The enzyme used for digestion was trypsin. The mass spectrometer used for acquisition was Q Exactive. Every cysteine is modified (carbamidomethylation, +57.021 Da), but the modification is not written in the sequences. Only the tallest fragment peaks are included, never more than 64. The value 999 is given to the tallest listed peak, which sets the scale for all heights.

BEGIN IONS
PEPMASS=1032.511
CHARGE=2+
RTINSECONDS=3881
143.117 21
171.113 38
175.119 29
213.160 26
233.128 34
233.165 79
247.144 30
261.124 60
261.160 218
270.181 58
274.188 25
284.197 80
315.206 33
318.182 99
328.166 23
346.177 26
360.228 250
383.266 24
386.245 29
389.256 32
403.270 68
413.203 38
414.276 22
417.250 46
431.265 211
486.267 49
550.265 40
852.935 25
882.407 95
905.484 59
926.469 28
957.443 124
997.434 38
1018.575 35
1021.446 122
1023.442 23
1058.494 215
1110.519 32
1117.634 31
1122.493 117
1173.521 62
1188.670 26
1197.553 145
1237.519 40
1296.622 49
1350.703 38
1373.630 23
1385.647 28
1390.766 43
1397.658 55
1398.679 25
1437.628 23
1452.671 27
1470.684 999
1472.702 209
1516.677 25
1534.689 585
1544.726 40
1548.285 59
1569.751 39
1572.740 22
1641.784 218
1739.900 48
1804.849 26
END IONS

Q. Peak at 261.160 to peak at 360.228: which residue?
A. Measured gap 99.068 versus residue mass 99.068: a match to valine (V).

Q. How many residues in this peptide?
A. The peptide has 18 residues.

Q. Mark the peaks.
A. 175.12: y1, 233.17: a2, 261.16: b2, 270.18: int. VAV, 274.19: y2, 318.18: int. FVA, 360.23: b3, 403.27: a4, 413.20: int. PSLD, 417.25: int. FVAV, 431.27: b4, 486.27: y4-CH4SO, 550.27: y4, 957.44: y8-CH4SO, 1021.45: y8, 1058.49: y9-CH4SO, 1122.49: y9, 1173.52: y10-CH4SO, 1237.52: y10, 1373.63: y12-CH4SO, 1437.63: y12, 1470.68: y13-CH4SO, 1516.68: y13-H2O, 1534.69: y13, 1569.75: y14-CH4SO

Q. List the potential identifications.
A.
1. LFVAVPSLDTPVCDM[+15.9949]EVR, probability 0.99

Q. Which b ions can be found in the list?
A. b2, b3 and b4.